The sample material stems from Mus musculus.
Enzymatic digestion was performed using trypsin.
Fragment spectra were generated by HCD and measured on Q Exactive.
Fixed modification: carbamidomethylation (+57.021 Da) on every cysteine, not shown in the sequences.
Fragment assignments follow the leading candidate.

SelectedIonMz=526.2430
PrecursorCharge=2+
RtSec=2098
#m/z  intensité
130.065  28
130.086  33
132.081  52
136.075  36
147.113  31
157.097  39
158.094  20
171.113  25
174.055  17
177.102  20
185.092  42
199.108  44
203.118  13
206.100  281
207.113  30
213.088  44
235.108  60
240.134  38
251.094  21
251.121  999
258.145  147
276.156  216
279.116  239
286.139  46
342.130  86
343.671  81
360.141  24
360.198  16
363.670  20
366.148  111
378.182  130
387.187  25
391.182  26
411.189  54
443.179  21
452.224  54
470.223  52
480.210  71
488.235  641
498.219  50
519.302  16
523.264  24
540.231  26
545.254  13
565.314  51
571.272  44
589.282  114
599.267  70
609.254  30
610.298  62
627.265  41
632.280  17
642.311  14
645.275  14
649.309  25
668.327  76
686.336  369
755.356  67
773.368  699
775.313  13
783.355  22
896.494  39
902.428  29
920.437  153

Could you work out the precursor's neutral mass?
It comes to 1050.471 Da, via (m/z − 1.00728) × 2.

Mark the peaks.
ion	m/z
y1	147.113
y2	276.156
y3	391.182
y4	488.235
y5	589.282
y6	686.336
y6++	343.671
y7	773.368
y7++	387.187
y8	920.437
b2	279.116
b3	366.148
y1-NH3	130.086
y2-H2O	258.145
y4-H2O	470.223
y5-H2O	571.272
y5-H2O++	286.139
y6-H2O	668.327
y7-H2O	755.356
y7-H2O++	378.182
y8-H2O	902.428
a2	251.121
int(SP-CO)	157.097
int(PT-CO)	171.113
int(SP)	185.092
int(PT)	199.108
int(FS-CO)	207.113
int(PD)	213.088
int(FS)	235.108
int(PDE)	342.130
int(PTPD)	411.189
int(TPDE)	443.179
int(PTPDE)	540.231

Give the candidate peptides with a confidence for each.
MFSPTPDEK (99%)

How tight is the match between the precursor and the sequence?
Theoretical m/z = 526.2419, thus error = +2.1 ppm.

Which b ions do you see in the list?
b2 and b3.

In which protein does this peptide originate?
Carboxypeptidase Z (Cpz, Q8R4V4), residues 406 to 414.